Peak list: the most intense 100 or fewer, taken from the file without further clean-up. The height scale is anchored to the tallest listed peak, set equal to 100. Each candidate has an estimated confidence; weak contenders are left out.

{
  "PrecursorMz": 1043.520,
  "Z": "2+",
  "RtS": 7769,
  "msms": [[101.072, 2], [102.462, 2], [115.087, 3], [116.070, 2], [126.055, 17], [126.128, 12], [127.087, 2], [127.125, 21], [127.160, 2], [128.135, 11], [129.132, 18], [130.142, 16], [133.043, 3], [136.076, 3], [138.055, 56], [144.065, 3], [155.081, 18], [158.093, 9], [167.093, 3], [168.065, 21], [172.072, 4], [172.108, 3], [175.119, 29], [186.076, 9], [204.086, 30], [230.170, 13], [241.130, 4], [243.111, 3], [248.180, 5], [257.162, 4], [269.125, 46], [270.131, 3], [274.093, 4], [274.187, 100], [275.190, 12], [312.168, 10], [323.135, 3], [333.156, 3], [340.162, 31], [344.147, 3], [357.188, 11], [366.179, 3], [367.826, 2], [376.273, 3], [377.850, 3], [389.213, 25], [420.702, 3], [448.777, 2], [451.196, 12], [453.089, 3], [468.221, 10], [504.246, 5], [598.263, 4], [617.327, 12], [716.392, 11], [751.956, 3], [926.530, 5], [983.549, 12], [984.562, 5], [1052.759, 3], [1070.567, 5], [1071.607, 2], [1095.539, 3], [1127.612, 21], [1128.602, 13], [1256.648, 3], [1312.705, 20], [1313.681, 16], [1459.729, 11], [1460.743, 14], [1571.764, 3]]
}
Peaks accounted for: y1+ +R (175.12) | y2+ +V (274.19) | y3+ +D (389.21) | y4+ +D (504.25) | y5+ +L (617.33) | y6+ +V (716.39) | y8+ +PI (926.53) | y9+ +G (983.55) | y10+ +S (1070.57) | y11+ +G (1127.61) | y12+ +Q(+0.98) (1256.65) | y13+ +G (1313.68) | y14+ +F (1460.74) | y1-NH3+ (158.09) | y2-NH3+ (257.16) | y15-NH3+ (1571.76) | internal GNA (243.11) | internal PGN (269.13) | internal QFG (333.16) | internal APGN (340.16) | internal LDD (344.15) | internal PGNAQ (468.22) | Q immonium (101.07) | internal PGN iso1 (270.13) | y2+ iso1 (275.19)
Sequence: SAPGNAQFGQ(+0.98)GSGPIVLDDVR (high, 98%)
Modified residues: deamidation on Q10; Theoretical neutral mass: 2085.0127 Da; Explained intensity: 49%; Protein: Scavenger receptor cysteine-rich domain-containing protein DMBT1 (DMBT1, Q9UGM3); Measured neutral mass: 2085.025 Da

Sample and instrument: This sample is of Homo sapiens origin. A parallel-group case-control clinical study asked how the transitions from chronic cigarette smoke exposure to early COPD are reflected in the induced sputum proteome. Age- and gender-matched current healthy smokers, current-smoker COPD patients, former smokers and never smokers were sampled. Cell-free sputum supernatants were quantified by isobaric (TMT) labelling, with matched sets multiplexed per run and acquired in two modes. Conditions of this sample: material: induced sputum supernatant. The method of fragmentation was HCD.